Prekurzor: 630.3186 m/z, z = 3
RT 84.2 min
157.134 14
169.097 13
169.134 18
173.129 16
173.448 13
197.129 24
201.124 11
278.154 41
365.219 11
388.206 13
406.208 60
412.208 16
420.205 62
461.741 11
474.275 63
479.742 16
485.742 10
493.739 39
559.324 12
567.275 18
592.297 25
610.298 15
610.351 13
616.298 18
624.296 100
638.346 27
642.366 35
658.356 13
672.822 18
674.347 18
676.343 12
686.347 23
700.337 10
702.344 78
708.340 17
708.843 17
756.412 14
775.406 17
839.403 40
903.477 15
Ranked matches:
#1 RPM(ox)IGMHFFNPAPVMK (prob. 65%)
#2 RPMIGM(ox)HFFNPAPVMK (prob. 30%)
Positional isomers that this scan does not fully resolve.
Organism: Fusobacterium nucleatum; Neutral mass: 1887.934 Da
Assignments (top candidate): 278.15 = y2; 474.28 = y4; 642.37 = y6; 756.41 = y7; 903.48 = y8; 702.34 = b6; 839.40 = b7; 420.21 = b7(2+); 493.74 = b8(2+); 567.28 = b9(2+); 624.30 = b10(2+); 672.82 = b11(2+); 708.34 = b12(2+); 638.35 = b6-CH4SO; 775.41 = b7-CH4SO; 674.35 = a6; 169.10 = int(PA); 169.13 = int(PV-CO); 197.13 = int(PV); 365.22 = int(PAPV); 708.84 = b12(2+) 13C

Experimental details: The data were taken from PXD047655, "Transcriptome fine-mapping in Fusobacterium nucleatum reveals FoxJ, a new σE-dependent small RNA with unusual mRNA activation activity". The origin of the sample is Fusobacterium nucleatum subsp. nucleatum ATCC 23726. Proteolysis: trypsin. These are HCD spectra acquired on Orbitrap Fusion.